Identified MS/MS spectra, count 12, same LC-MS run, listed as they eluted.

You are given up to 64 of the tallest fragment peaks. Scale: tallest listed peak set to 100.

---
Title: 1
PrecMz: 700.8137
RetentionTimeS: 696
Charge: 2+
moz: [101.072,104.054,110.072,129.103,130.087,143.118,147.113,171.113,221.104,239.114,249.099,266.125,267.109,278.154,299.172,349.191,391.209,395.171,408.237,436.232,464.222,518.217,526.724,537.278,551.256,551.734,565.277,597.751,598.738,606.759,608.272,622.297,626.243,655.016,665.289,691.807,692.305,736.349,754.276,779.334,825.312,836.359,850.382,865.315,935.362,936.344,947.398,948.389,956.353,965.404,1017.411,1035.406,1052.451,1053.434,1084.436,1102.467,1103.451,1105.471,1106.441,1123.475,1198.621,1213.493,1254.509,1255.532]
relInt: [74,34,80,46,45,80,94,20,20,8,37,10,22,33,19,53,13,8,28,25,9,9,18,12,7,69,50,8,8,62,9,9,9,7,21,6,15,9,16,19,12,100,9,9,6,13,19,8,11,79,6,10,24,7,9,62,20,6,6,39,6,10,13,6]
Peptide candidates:
  GIQHEGNGGSDAMK (confidence 0.99)
Labelled peaks:
| m/z | ion |
|---|---|
| 101.072 | imm Q |
| 104.054 | imm M |
| 110.072 | imm H |
| 129.103 | y1-H2O |
| 130.087 | y1-NH3 |
| 143.118 | a2 |
| 147.113 | y1 |
| 171.113 | b2 |
| 239.114 | int(HE-CO) |
| 249.099 | int(HE-H2O) |
| 266.125 | int(QH) |
| 267.109 | int(HE) |
| 278.154 | y2 |
| 299.172 | b3 |
| 349.191 | y3 |
| 395.171 | int(QHE) |
| 408.237 | a4 |
| 436.232 | b4 |
| 464.222 | y4 |
| 518.217 | b11-NH3²⁺ |
| 526.724 | b11²⁺ |
| 537.278 | a5 |
| 551.256 | y5 |
| 551.734 | y11²⁺ |
| 565.277 | b5 |
| 606.759 | y12-H2O²⁺ |
| 608.272 | y6 |
| 622.297 | b6 |
| 665.289 | y7 |
| 691.807 | prec-H2O²⁺ |
| 692.305 | prec-NH3²⁺ |
| 779.334 | y8 |
| 836.359 | y9 |
| 850.382 | b9 |
| 947.398 | y10-H2O |
| 965.404 | y10 |
| 1035.406 | b11-NH3 |
| 1052.451 | b11 |
| 1102.467 | y11 |
| 1105.471 | b12-H2O |
| 1123.475 | b12 |
| 1213.493 | y12-NH3 |
| 1254.509 | b13 |

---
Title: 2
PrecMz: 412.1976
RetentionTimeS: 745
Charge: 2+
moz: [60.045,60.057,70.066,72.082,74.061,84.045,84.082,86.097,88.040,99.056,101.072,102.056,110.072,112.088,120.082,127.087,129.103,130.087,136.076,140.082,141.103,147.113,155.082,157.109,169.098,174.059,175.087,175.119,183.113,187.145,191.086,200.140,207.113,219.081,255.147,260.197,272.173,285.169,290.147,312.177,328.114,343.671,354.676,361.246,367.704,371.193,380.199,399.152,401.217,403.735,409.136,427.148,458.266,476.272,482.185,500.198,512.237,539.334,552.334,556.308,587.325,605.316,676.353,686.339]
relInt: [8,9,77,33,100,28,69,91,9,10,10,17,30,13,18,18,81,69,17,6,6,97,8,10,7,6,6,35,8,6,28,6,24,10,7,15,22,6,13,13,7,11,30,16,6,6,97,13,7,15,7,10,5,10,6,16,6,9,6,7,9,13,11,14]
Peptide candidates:
  M[Oxidation]AEDTIK (confidence 0.98)
Labelled peaks:
| m/z | ion |
|---|---|
| 74.061 | imm T |
| 84.045 | imm E-H2O |
| 84.082 | imm K-NH3 |
| 86.097 | imm L/I |
| 88.040 | imm D |
| 102.056 | imm E |
| 129.103 | y1-H2O |
| 130.087 | y1-NH3 |
| 147.113 | y1 |
| 155.082 | b2-CH4SO |
| 191.086 | a2 |
| 219.081 | b2 |
| 260.197 | y2 |
| 361.246 | y3 |
| 380.199 | prec-CH4SO²⁺ |
| 399.152 | b4-CH4SO |
| 458.266 | y4-H2O |
| 476.272 | y4 |
| 500.198 | b5-CH4SO |
| 605.316 | y5 |
| 676.353 | y6 |

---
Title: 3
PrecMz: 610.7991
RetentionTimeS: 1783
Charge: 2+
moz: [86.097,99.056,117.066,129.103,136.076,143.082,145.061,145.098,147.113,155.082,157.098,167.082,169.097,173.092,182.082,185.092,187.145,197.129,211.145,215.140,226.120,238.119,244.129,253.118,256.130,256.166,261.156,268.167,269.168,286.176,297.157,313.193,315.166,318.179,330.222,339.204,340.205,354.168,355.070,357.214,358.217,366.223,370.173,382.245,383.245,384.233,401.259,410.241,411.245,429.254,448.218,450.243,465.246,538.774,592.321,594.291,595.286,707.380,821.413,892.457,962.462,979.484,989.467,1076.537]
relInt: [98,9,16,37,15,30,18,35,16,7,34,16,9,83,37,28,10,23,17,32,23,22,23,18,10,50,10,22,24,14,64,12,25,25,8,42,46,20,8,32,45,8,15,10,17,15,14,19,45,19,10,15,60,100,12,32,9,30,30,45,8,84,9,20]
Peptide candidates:
  GSPSANLEFGNK (confidence 0.99)
Labelled peaks:
| m/z | ion |
|---|---|
| 86.097 | imm L/I |
| 117.066 | a2 |
| 129.103 | y1-H2O |
| 145.061 | b2 |
| 147.113 | y1 |
| 238.119 | int(PSA-H2O) |
| 244.129 | y2-NH3 |
| 256.130 | int(PSA) |
| 261.156 | y2 |
| 318.179 | y3 |
| 370.173 | int(PSAN) |
| 448.218 | y4-NH3 |
| 465.246 | y4 |
| 538.774 | y10²⁺ |
| 594.291 | y5 |
| 707.380 | y6 |
| 821.413 | y7 |
| 892.457 | y8 |
| 962.462 | y9-NH3 |
| 979.484 | y9 |
| 1076.537 | y10 |

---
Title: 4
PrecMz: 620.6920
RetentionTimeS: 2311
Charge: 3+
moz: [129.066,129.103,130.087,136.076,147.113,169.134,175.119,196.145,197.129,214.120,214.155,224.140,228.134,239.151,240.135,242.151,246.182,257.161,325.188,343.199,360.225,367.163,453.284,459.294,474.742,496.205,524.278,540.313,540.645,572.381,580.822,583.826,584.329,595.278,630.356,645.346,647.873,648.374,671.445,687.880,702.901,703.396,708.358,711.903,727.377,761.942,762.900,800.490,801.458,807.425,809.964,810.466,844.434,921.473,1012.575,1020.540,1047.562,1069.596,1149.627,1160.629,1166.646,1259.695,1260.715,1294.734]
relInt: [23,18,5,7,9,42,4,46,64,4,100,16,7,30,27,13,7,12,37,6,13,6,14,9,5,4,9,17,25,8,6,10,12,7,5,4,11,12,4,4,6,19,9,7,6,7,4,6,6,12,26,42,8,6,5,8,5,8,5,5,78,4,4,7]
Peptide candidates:
  QIPVQKPGPDEVLVNVK (confidence 0.99)
Labelled peaks:
| m/z | ion |
|---|---|
| 129.103 | y1-H2O |
| 130.087 | y1-NH3 |
| 147.113 | y1 |
| 169.134 | int(PV-CO) |
| 197.129 | int(PV) |
| 214.120 | int(VN) |
| 214.155 | a2 |
| 224.140 | b2-H2O |
| 228.134 | int(VQ) |
| 242.151 | b2 |
| 246.182 | y2 |
| 257.161 | int(QK) |
| 325.188 | int(PVQ) |
| 343.199 | y3-NH3 |
| 360.225 | y3 |
| 367.163 | int(PGPD) |
| 453.284 | int(PVQK) |
| 459.294 | y4 |
| 496.205 | int(PGPDE) |
| 540.313 | y15³⁺ |
| 540.645 | y15³⁺ M+1 |
| 572.381 | y5 |
| 583.826 | y11²⁺ |
| 584.329 | y11²⁺ M+1 |
| 595.278 | int(PGPDEV) |
| 647.873 | y12²⁺ |
| 648.374 | y12²⁺ M+1 |
| 671.445 | y6 |
| 702.901 | y13-H2O²⁺ |
| 703.396 | y13-NH3²⁺ |
| 711.903 | y13²⁺ |
| 800.490 | y7 |
| 801.458 | y15-NH3²⁺ |
| 809.964 | y15²⁺ |
| 810.466 | y15²⁺ M+1 |
| 1012.575 | y9 |
| 1069.596 | y10 |
| 1149.627 | y11-NH3 |
| 1166.646 | y11 |
| 1294.734 | y12 |

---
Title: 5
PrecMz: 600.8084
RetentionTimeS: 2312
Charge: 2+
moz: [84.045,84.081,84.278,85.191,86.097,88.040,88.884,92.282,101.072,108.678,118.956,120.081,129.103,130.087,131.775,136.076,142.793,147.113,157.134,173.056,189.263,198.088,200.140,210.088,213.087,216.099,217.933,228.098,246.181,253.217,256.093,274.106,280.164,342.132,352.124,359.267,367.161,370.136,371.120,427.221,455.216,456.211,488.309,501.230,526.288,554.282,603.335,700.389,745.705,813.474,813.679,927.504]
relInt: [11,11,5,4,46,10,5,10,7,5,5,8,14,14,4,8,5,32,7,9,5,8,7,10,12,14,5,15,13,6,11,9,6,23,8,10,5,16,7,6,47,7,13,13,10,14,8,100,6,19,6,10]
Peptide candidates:
  DGTNLPDELVK (confidence 0.99)
Labelled peaks:
| m/z | ion |
|---|---|
| 84.045 | imm E-H2O |
| 84.081 | imm K-NH3 |
| 86.097 | imm L/I |
| 88.040 | a1 |
| 129.103 | y1-H2O |
| 130.087 | y1-NH3 |
| 147.113 | y1 |
| 173.056 | b2 |
| 198.088 | int(TN-H2O) |
| 213.087 | int(PD) |
| 216.099 | int(TN) |
| 246.181 | y2 |
| 256.093 | b3-H2O |
| 274.106 | b3 |
| 342.132 | int(PDE) |
| 359.267 | y3 |
| 370.136 | b4-H2O |
| 371.120 | b4-NH3 |
| 455.216 | int(LPDE) |
| 488.309 | y4 |
| 501.230 | b5 |
| 554.282 | int(PDELV) |
| 603.335 | y5 |
| 700.389 | y6 |
| 813.474 | y7 |

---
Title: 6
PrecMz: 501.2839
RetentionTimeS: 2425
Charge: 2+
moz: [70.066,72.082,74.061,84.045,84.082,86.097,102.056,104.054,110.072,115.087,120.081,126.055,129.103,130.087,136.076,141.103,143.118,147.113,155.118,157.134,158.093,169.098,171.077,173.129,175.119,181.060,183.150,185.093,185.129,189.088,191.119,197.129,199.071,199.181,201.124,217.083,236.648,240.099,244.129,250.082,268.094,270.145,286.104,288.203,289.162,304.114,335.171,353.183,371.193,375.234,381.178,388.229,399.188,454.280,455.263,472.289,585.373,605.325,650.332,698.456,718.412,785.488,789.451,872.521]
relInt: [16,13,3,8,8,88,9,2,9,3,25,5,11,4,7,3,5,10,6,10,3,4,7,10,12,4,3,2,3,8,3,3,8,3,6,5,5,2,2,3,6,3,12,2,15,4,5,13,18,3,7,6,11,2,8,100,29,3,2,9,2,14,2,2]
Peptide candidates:
  ESSIIPSIR (confidence 0.99)
Labelled peaks:
| m/z | ion |
|---|---|
| 70.066 | imm P |
| 84.045 | imm E-H2O |
| 86.097 | imm L/I |
| 102.056 | a1 |
| 158.093 | y1-NH3 |
| 173.129 | int(SI-CO) |
| 175.119 | y1 |
| 185.093 | int(PS) |
| 189.088 | a2 |
| 199.071 | b2-H2O |
| 201.124 | int(SI) |
| 217.083 | b2 |
| 236.648 | y4²⁺ |
| 286.104 | b3-H2O |
| 288.203 | y2 |
| 304.114 | b3 |
| 375.234 | y3 |
| 399.188 | b4-H2O |
| 454.280 | y4-H2O |
| 455.263 | y4-NH3 |
| 472.289 | y4 |
| 585.373 | y5 |
| 698.456 | y6 |
| 785.488 | y7 |
| 872.521 | y8 |

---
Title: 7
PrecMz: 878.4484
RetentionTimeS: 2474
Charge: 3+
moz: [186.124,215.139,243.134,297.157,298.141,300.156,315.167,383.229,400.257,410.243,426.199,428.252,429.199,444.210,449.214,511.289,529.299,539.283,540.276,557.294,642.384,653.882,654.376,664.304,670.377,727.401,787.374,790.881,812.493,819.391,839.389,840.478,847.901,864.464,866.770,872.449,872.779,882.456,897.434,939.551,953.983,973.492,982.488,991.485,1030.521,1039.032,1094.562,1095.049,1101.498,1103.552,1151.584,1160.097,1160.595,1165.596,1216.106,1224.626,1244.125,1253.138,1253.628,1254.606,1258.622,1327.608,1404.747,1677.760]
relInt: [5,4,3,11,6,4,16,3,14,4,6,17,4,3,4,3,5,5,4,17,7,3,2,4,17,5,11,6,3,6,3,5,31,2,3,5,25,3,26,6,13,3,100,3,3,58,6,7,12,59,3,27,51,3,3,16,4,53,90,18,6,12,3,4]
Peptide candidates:
  KGEIEIGIVGGPRPEGQEGTYSGFR (confidence 0.99)
Labelled peaks:
| m/z | ion |
|---|---|
| 186.124 | b2 |
| 215.139 | int(EI-CO) |
| 243.134 | int(EI) |
| 297.157 | b3-H2O |
| 298.141 | b3-NH3 |
| 300.156 | int(GEI) |
| 315.167 | b3 |
| 400.257 | a4 |
| 410.243 | b4-H2O |
| 428.252 | b4 |
| 429.199 | int(GEIE) |
| 449.214 | y4-NH3 |
| 529.299 | a5 |
| 539.283 | b5-H2O |
| 540.276 | b5-NH3 |
| 557.294 | b5 |
| 642.384 | a6 |
| 653.882 | b13²⁺ |
| 664.304 | y12²⁺ |
| 670.377 | b6 |
| 727.401 | b7 |
| 787.374 | y7 |
| 790.881 | y14²⁺ |
| 812.493 | a8 |
| 819.391 | y15²⁺ |
| 839.389 | y16-NH3²⁺ |
| 840.478 | b8 |
| 847.901 | y16²⁺ |
| 872.449 | prec-H2O³⁺ |
| 872.779 | prec-NH3³⁺ |
| 897.434 | y17²⁺ |
| 939.551 | b9 |
| 953.983 | y18²⁺ |
| 973.492 | y19-H2O²⁺ |
| 982.488 | y19²⁺ |
| 1030.521 | y20-NH3²⁺ |
| 1039.032 | y20²⁺ |
| 1094.562 | y21-H2O²⁺ |
| 1095.049 | y21-NH3²⁺ |
| 1101.498 | y10 |
| 1103.552 | y21²⁺ |
| 1151.584 | y22-NH3²⁺ |
| 1160.097 | y22²⁺ |
| 1160.595 | y22²⁺ M+1 |
| 1216.106 | y23-NH3²⁺ |
| 1224.626 | y23²⁺ |
| 1244.125 | y24-H2O²⁺ |
| 1253.138 | y24²⁺ |
| 1253.628 | y24²⁺ M+1 |
| 1327.608 | y12 |
| 1677.760 | y16-NH3 |

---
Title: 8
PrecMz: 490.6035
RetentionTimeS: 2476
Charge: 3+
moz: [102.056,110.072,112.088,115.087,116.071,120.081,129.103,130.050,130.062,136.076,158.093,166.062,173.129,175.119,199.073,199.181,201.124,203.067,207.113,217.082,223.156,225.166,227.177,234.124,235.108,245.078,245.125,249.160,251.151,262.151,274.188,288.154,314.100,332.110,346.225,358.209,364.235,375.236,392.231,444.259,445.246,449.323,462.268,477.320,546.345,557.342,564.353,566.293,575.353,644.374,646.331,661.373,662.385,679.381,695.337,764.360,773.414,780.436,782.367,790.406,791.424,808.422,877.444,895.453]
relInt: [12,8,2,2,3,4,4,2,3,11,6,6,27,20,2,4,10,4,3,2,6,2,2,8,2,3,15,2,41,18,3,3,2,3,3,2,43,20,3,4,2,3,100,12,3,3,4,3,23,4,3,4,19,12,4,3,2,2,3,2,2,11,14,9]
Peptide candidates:
  LHLISDESLSISR (confidence 0.99)
Labelled peaks:
| m/z | ion |
|---|---|
| 102.056 | imm E |
| 110.072 | imm H |
| 112.088 | imm R-NH3 |
| 158.093 | y1-NH3 |
| 173.129 | int(IS-CO) |
| 175.119 | y1 |
| 199.073 | int(ES-H2O) |
| 199.181 | int(LI-CO) |
| 201.124 | int(IS) |
| 203.067 | int(SD) |
| 217.082 | int(ES) |
| 223.156 | a2 |
| 227.177 | int(LI) |
| 245.078 | int(DE) |
| 245.125 | y2-NH3 |
| 251.151 | b2 |
| 262.151 | y2 |
| 288.154 | int(SLS) |
| 314.100 | int(SDE-H2O) |
| 332.110 | int(SDE) |
| 346.225 | b3-H2O |
| 358.209 | y3-NH3 |
| 364.235 | b3 |
| 375.236 | y3 |
| 444.259 | y4-H2O |
| 445.246 | y4-NH3 |
| 449.323 | a4 |
| 462.268 | y4 |
| 477.320 | b4 |
| 546.345 | b5-H2O |
| 557.342 | y5-H2O |
| 564.353 | b5 |
| 575.353 | y5 |
| 644.374 | y6-H2O |
| 661.373 | b6-H2O |
| 662.385 | y6 |
| 679.381 | b6 |
| 773.414 | y7-H2O |
| 790.406 | b7-H2O |
| 791.424 | y7 |
| 808.422 | b7 |
| 877.444 | b8-H2O |
| 895.453 | b8 |

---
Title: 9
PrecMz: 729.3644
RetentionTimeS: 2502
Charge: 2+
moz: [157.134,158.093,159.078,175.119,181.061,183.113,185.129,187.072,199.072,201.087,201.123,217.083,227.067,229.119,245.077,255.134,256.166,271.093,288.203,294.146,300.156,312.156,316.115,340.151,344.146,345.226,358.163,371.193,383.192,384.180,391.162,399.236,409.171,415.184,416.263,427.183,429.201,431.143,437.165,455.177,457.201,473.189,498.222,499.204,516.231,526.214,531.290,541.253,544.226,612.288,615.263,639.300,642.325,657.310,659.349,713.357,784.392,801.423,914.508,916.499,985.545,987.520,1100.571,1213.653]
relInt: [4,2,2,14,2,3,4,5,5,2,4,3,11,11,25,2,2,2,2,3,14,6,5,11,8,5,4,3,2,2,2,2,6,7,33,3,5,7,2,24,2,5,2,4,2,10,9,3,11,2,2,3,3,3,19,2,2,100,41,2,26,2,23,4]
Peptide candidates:
  EDLDALAAQDAGIR (confidence 0.99)
Labelled peaks:
| m/z | ion |
|---|---|
| 157.134 | int(AL-CO) |
| 158.093 | y1-NH3 |
| 159.078 | int(DA-CO) |
| 175.119 | y1 |
| 185.129 | int(AL) |
| 187.072 | int(DA) |
| 201.123 | int(DL-CO) |
| 217.083 | a2 |
| 227.067 | b2-H2O |
| 229.119 | int(DL) |
| 245.077 | b2 |
| 256.166 | int(ALA) |
| 288.203 | y2 |
| 300.156 | int(LDA) |
| 340.151 | b3-H2O |
| 344.146 | int(DLD) |
| 345.226 | y3 |
| 358.163 | b3 |
| 371.193 | int(DALA) |
| 399.236 | y4-NH3 |
| 415.184 | int(DLDA) |
| 416.263 | y4 |
| 455.177 | b4-H2O |
| 473.189 | b4 |
| 516.231 | a5 |
| 526.214 | b5-H2O |
| 531.290 | y5 |
| 544.226 | b5 |
| 639.300 | b6-H2O |
| 642.325 | y6-NH3 |
| 657.310 | b6 |
| 659.349 | y6 |
| 713.357 | y7-NH3 |
| 784.392 | y8-NH3 |
| 801.423 | y8 |
| 914.508 | y9 |
| 985.545 | y10 |
| 1100.571 | y11 |
| 1213.653 | y12 |

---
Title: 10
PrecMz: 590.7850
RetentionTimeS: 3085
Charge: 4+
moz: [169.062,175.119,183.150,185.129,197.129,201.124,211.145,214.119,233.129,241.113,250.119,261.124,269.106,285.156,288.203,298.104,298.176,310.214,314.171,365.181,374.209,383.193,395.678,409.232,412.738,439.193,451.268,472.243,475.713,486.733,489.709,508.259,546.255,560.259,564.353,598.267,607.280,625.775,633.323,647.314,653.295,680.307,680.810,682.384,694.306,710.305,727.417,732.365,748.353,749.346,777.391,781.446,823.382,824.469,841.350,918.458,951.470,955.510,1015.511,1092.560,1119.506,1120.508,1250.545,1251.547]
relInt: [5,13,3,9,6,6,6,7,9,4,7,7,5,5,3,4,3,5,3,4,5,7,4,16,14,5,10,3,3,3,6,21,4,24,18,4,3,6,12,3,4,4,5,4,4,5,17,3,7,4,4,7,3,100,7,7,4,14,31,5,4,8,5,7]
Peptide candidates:
  QGEINEHSLEMHMPYLYLR (confidence 0.90)
Labelled peaks:
| m/z | ion |
|---|---|
| 169.062 | b2-NH3 |
| 175.119 | y1 |
| 201.124 | int(SL) |
| 233.129 | int(PY-CO) |
| 241.113 | int(MH-CO) |
| 261.124 | int(PY) |
| 269.106 | int(MH) |
| 288.203 | y2 |
| 298.104 | b3-NH3 |
| 374.209 | int(PYL) |
| 395.678 | b7-H2O²⁺ |
| 412.738 | y6²⁺ |
| 439.193 | b8-H2O²⁺ |
| 451.268 | y3 |
| 560.259 | b10-H2O²⁺ |
| 564.353 | y4 |
| 625.775 | b11-H2O²⁺ |
| 653.295 | b6-H2O |
| 694.306 | b12-H2O²⁺ |
| 727.417 | y5 |
| 824.469 | y6 |
| 955.510 | y7 |
| 1092.560 | y8 |
| 1119.506 | b10-H2O |
| 1250.545 | b11-H2O |
| 1251.547 | b11-H2O M+1 |
Likely co-fragmented peptide: ALEASPLVIAVNYPGLDSHPHR, charge 4, m/z 589.82; its peaks: b2 185.129, b3 314.171, y3 409.232, b5 472.243, y5 633.323, b7 682.384, y6 748.353, b8 781.446, y8 918.458, y9 1015.511

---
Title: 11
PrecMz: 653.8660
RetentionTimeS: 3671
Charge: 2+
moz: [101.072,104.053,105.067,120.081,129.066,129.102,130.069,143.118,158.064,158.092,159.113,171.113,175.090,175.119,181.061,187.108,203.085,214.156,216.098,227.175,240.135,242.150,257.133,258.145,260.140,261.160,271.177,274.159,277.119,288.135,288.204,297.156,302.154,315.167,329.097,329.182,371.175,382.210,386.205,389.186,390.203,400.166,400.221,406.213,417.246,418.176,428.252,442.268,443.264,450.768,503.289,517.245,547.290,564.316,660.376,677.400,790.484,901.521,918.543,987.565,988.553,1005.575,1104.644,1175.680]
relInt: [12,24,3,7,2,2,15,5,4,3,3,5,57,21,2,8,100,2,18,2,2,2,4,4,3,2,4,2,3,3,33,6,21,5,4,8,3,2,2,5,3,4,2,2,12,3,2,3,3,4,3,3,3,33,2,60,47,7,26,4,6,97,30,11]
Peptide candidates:
  MAVSQILFEIR (confidence 0.99)
Labelled peaks:
| m/z | ion |
|---|---|
| 101.072 | imm Q |
| 104.053 | imm M |
| 120.081 | imm F |
| 143.118 | int(AV-CO) |
| 158.092 | y1-NH3 |
| 159.113 | int(VS-CO) |
| 171.113 | int(AV) |
| 175.090 | a2 |
| 175.119 | y1 |
| 187.108 | int(VS) |
| 203.085 | b2 |
| 214.156 | int(QI-CO) |
| 216.098 | int(SQ) |
| 227.175 | int(IL) |
| 240.135 | int(AVS-H2O) |
| 242.150 | int(QI) |
| 258.145 | int(AVS) |
| 261.160 | int(LF) |
| 271.177 | y2-NH3 |
| 274.159 | a3 |
| 277.119 | int(FE) |
| 288.204 | y2 |
| 297.156 | int(VSQ-H2O) |
| 302.154 | b3 |
| 315.167 | int(VSQ) |
| 329.182 | int(SQI) |
| 371.175 | b4-H2O |
| 386.205 | int(AVSQ) |
| 389.186 | b4 |
| 390.203 | int(LFE) |
| 400.221 | y3-NH3 |
| 417.246 | y3 |
| 428.252 | int(VSQI) |
| 442.268 | int(SQIL) |
| 450.768 | y7-H2O²⁺ |
| 503.289 | y8²⁺ |
| 517.245 | b5 |
| 547.290 | y4-NH3 |
| 564.316 | y4 |
| 660.376 | y5-NH3 |
| 677.400 | y5 |
| 790.484 | y6 |
| 901.521 | y7-NH3 |
| 918.543 | y7 |
| 987.565 | y8-H2O |
| 988.553 | y8-NH3 |
| 1005.575 | y8 |
| 1104.644 | y9 |
| 1175.680 | y10 |

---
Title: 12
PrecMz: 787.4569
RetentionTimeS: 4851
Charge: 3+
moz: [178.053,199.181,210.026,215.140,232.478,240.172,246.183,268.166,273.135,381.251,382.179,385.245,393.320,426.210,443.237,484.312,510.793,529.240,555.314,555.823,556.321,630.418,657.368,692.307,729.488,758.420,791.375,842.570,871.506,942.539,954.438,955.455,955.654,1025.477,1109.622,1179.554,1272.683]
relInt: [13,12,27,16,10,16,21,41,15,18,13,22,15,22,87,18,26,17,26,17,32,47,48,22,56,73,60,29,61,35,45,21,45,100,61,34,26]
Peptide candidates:
  HYIDYVYAPGLLLIVGTLIVK (confidence 0.99)
Labelled peaks:
| m/z | ion |
|---|---|
| 246.183 | y2 |
| 268.166 | int(PGL) |
| 273.135 | a2 |
| 381.251 | int(PGLL) |
| 385.245 | int(GTLI) |
| 529.240 | b4 |
| 630.418 | y6 |
| 692.307 | b5 |
| 729.488 | y7 |
| 791.375 | b6 |
| 842.570 | y8 |
| 954.438 | b7 |
| 955.654 | y9 |
| 1025.477 | b8 |
| 1179.554 | b10 |

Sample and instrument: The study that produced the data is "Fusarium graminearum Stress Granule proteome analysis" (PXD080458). Sample origin: Fusarium graminearum. Sample conditions: extract: stress granule-enriched fraction. Digestion protease: trypsin. The measurements were made on Q Exactive.